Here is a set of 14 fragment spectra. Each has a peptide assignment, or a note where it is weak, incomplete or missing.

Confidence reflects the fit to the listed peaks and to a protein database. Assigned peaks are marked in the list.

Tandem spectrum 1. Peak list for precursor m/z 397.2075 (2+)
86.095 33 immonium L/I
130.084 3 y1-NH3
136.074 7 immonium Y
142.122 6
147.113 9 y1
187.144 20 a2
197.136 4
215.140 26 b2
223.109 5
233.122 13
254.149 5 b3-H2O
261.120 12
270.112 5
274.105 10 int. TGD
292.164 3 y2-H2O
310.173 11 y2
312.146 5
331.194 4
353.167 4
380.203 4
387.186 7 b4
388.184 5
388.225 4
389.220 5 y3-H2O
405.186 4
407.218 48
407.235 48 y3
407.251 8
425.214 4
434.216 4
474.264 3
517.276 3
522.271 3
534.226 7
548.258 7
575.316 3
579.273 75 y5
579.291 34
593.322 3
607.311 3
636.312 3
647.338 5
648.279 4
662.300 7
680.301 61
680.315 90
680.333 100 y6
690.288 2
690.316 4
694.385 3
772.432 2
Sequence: ITGDPYK 60% or anything else 40%

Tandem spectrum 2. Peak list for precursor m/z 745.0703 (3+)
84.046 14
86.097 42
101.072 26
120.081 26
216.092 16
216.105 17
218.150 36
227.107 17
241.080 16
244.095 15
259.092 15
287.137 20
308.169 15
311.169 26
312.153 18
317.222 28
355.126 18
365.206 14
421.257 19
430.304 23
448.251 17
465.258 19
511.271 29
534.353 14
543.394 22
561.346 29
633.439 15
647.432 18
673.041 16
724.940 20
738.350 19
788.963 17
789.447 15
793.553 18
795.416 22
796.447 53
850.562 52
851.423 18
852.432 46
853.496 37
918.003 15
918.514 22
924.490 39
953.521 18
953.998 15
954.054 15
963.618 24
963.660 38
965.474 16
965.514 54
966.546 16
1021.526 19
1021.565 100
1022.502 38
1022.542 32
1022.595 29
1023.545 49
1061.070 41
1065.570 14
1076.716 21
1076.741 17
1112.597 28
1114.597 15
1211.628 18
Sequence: no peptide assigned

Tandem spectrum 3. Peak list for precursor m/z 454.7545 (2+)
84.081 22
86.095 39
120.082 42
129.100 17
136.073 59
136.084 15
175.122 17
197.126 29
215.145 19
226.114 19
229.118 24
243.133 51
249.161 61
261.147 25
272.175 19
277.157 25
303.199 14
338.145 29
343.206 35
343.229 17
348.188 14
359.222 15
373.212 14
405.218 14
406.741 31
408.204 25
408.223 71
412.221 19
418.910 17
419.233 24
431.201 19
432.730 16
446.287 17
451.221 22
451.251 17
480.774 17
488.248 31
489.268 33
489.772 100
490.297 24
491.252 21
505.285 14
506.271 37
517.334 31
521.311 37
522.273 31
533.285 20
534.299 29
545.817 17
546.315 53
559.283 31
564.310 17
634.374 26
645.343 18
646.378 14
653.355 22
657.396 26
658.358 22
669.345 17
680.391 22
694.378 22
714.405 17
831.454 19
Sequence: no reliable match

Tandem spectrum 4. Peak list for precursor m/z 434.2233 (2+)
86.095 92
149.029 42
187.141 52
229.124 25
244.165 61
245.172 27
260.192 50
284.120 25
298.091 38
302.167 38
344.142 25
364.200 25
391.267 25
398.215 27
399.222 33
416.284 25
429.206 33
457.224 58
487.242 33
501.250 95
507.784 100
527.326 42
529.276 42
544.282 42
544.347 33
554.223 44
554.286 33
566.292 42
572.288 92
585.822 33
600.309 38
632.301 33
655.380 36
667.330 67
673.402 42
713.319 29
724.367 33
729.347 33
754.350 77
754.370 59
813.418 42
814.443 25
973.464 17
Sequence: no confident match

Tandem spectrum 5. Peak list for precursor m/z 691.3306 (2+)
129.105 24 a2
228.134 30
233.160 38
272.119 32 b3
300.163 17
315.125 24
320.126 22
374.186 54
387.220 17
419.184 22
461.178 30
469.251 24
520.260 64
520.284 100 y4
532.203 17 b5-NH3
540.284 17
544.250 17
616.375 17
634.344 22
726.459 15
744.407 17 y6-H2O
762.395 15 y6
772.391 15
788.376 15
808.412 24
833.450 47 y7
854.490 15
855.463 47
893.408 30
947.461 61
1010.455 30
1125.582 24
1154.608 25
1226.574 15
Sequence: GVDYNAEIPFEK 70% or anything else 30%

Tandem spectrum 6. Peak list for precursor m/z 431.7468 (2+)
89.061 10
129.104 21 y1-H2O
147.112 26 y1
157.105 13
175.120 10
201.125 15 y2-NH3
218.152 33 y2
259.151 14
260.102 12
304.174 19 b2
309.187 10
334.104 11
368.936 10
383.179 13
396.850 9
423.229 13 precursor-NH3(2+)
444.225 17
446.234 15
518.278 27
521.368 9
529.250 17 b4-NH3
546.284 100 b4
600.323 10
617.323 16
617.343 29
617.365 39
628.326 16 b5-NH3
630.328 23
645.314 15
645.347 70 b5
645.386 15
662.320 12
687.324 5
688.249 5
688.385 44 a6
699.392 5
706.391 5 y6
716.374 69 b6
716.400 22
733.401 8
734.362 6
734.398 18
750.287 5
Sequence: RFQNVAK 70% or anything else 30%

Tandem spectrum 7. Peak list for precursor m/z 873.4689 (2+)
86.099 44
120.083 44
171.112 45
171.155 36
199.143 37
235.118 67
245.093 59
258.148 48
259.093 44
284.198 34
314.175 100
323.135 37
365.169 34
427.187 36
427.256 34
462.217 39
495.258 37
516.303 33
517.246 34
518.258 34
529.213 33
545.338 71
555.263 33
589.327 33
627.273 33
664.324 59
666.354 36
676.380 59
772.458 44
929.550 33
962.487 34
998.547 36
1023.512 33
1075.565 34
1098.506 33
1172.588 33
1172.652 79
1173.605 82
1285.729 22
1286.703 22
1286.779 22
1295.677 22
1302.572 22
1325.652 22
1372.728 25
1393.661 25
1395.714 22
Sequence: unidentified

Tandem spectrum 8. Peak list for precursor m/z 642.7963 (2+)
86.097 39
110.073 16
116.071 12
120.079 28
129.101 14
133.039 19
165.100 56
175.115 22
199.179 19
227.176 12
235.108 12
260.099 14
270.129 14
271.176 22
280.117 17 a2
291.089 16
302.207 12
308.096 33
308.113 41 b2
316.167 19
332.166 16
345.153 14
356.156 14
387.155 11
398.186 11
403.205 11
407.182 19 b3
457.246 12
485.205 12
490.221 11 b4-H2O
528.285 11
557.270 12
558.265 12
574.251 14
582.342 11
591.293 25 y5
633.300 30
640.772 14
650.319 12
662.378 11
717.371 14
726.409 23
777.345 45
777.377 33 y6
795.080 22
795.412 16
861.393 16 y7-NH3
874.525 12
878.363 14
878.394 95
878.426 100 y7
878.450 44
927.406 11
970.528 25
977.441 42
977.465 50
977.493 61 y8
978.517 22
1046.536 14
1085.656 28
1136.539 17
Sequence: FC[Carbamidomethyl]VTWNTNSR 90%

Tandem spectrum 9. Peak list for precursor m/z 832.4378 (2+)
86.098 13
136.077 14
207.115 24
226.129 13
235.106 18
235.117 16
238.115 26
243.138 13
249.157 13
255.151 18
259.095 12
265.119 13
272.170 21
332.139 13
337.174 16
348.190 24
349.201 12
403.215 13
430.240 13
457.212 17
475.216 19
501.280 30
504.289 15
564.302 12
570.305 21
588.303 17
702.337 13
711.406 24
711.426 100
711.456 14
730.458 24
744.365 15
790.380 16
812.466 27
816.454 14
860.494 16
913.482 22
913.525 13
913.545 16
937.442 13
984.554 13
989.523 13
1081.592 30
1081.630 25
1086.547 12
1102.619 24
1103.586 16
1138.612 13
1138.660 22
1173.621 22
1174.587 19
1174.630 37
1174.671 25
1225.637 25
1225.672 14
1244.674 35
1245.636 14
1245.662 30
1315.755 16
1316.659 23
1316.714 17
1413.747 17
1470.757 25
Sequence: unidentified

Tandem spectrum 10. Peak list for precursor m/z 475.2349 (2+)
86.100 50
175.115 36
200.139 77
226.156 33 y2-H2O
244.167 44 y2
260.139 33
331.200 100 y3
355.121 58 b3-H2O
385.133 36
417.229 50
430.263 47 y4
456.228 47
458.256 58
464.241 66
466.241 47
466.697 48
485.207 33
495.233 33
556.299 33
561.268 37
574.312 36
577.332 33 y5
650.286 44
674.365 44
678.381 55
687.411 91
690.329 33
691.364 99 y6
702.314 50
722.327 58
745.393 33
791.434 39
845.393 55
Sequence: EENFVSPK 95%

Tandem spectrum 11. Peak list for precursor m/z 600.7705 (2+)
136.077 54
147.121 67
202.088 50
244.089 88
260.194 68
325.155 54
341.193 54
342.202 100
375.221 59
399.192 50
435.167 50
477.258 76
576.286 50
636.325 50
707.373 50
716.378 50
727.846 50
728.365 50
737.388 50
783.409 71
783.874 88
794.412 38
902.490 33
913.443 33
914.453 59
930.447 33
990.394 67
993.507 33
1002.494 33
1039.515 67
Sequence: not identified

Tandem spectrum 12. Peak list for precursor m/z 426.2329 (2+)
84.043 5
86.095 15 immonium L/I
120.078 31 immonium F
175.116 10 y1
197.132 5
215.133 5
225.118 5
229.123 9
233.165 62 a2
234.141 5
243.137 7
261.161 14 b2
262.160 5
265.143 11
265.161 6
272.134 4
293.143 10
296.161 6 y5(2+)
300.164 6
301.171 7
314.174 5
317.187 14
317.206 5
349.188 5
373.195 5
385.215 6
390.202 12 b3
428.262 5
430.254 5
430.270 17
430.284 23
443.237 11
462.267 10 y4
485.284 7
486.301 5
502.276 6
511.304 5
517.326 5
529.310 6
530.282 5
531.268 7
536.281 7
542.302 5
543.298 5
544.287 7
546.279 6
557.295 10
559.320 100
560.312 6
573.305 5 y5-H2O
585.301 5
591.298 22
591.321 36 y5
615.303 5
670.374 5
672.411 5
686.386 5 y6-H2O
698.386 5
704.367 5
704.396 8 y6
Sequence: FIESLSR 15% or FLESLSR 15% or anything else 70%
Leucine and isoleucine cannot be told apart here.

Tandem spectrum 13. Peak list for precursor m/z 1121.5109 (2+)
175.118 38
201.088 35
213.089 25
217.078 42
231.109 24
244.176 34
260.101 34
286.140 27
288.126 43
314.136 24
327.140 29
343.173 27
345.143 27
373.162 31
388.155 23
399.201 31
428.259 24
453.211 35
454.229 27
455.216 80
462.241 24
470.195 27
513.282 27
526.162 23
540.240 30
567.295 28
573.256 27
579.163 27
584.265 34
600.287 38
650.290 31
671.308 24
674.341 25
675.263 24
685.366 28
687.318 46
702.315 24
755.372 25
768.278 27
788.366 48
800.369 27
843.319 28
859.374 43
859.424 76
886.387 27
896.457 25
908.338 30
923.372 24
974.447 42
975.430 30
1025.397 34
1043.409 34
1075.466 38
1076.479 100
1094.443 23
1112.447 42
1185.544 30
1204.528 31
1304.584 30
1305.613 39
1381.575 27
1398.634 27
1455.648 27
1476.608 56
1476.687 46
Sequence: unknown

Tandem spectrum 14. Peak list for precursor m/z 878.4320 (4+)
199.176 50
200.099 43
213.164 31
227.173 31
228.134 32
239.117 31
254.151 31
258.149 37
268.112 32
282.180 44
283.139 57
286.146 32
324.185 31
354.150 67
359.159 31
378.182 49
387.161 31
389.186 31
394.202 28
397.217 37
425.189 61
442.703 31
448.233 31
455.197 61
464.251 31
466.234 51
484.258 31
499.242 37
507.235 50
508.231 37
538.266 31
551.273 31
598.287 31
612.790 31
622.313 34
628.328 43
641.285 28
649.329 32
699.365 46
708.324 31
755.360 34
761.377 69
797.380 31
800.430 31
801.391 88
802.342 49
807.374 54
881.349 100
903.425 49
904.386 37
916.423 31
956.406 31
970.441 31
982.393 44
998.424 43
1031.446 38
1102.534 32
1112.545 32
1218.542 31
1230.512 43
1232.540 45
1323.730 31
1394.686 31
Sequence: none found

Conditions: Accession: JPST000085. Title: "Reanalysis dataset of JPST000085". The sample comes from Homo sapiens. The sample was digested using trypsin. The mass spectrometer used for acquisition was TripleTOF 5600.